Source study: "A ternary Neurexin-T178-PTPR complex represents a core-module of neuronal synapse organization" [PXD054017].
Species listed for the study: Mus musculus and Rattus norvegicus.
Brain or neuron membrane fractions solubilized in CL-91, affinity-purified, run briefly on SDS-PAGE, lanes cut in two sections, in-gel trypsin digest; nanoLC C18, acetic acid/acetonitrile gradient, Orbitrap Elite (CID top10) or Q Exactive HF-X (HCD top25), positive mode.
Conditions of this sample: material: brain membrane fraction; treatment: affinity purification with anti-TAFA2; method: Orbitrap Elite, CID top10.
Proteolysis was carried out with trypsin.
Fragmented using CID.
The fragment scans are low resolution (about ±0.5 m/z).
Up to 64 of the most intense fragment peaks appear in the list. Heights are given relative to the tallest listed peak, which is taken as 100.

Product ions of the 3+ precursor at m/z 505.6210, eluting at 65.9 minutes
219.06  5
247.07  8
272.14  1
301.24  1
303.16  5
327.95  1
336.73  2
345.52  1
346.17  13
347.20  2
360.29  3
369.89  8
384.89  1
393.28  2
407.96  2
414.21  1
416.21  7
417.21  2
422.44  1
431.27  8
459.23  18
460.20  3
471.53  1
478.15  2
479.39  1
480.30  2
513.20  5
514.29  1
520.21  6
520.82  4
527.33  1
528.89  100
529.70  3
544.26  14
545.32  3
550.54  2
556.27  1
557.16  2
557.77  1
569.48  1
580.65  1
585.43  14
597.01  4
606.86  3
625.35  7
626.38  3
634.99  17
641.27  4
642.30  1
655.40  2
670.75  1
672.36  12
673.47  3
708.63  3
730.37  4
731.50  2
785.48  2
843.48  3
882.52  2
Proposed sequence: VFVLPC(+71.04)IQQIQR
Match probability: 90%
Alternative assignments: none found
PTMs: propionamide on C6 | Chemical formula: C69H115N19O17S | Mass error: -1.8 ppm | Intensity explained: 74% | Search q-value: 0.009 | Measured neutral mass: 1513.841 Da | Residues whose order the peaks leave open: V1-F2, Q11-R12
Identified fragments: 219.06: a(2) | 247.07: b(2) | 303.16: y(2) | 336.73: y(5)^2 | 346.17: b(3) | 416.21: y(3) | 417.21: y(3) iso1 | 431.27: a(4) | 459.23: b(4) | 460.20: b(4) iso1 | 480.30: y(7)^2 | 528.89: y(8)^2 | 544.26: y(4) | 545.32: y(4) iso1 | 585.43: y(9)^2 | 606.86: b(10)^2 | 634.99: y(10)^2 | 672.36: y(5) | 673.47: y(5) iso1 | 730.37: b(6) | 731.50: b(6) iso1 | 843.48: b(7)